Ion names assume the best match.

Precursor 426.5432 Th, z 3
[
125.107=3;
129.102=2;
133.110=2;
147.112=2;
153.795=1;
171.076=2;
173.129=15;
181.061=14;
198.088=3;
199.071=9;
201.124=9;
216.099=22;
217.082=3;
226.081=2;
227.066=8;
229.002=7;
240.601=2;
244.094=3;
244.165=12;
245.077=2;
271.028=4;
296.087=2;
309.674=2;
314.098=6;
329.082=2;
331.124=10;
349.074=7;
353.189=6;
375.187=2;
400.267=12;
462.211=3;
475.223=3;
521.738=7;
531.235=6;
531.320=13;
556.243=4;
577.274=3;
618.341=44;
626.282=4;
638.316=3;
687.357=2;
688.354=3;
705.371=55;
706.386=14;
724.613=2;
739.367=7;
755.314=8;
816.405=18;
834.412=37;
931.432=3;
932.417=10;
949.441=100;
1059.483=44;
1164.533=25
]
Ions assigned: y1 at 147.112 | y2 at 244.165 | y3 at 400.267 | y5 at 618.341 | y5 2+ at 309.674 | y6 at 705.371 | y6 2+ at 353.189 | y7 at 834.412 | y8 at 949.441 | y8 2+ at 475.223 | y10 at 1164.533 | b2 at 201.124 | y1-H2O at 129.102 | y6-H2O at 687.357 | y7-H2O at 816.405 | y8-H2O at 931.432 | y8-NH3 at 932.417 | y9-H2O at 1059.483 | a2 at 173.129 | internal SQ-H2O at 198.088 | internal ES-H2O at 199.071 | internal SQ at 216.099 | internal ES at 217.082 | internal DE-H2O at 227.066 | internal QD at 244.094 | internal DE at 245.077 | internal SQD at 331.124 | internal SSMR at 462.211
Leading candidate: LSQDESSMRPK
Probability: 99%
Mods: none; Formula: C51H88N16O20S; Theoretical neutral mass: 1276.6082 Da; Precursor error: -0.3 ppm; Explained intensity: 78%; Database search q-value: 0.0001; Source protein: Protein purity of essence (LOC113494523, A0A7E5VK81); Residues: 916-926; Taxon: Trichoplusia ni

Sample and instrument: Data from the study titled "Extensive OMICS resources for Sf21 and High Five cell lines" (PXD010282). The study covers Spodoptera frugiperda and Trichoplusia ni. Proteins were cut into peptides with trypsin. The software merged each recognised isotope cluster into one peak at charge 1.